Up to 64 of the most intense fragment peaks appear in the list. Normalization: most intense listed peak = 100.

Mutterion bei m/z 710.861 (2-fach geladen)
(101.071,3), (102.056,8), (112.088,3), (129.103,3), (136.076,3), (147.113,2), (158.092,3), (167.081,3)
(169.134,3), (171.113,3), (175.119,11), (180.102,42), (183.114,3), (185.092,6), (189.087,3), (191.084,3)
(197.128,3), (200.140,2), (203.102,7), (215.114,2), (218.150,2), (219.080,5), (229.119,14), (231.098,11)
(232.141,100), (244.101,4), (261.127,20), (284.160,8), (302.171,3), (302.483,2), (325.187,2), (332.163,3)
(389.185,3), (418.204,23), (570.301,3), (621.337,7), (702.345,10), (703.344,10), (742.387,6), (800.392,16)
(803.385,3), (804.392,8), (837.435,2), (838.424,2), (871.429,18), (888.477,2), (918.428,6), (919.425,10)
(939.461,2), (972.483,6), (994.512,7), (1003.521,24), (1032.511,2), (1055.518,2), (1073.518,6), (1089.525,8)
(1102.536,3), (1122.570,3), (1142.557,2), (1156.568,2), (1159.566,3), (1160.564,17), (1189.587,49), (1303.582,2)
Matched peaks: 175.12 y1 | 232.14 y2 | 418.20 y4 | 703.34 y7 | 800.39 y8 | 189.09 b2 | 302.17 b3 | 621.34 b5 | 1003.52 b9 | 1189.59 b11 | 158.09 y1-NH3 | 215.11 y2-NH3 | 939.46 y9-NH3 | 1102.54 y10-NH3 | 284.16 b3-H2O | 702.35 precursor-NH3²⁺ | 171.11 internal AV | 112.09 immonium R-NH3 | 136.08 immonium Y
Interpretation: STLYRPAVDADGR (prob. 0.99)
Elemental formula: C60H97N19O21
Matched intensity: 51%
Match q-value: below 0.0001
Residues whose order the peaks leave open: S1-T2, Y4-R5, A7-D9, A10-D11
Probably co-isolated: IM(ox)AGLDTPSNGEAK (2+), giving 147.11 y1 | 218.15 y2 | 261.13 b2 | 332.16 b3 | 389.19 b4 | 803.39 y8 | 1159.57 y12

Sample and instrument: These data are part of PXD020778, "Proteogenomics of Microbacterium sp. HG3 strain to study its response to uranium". Taxon: Microbacterium sp. The digesting enzyme was trypsin. Acquisition instrument: Q Exactive HF.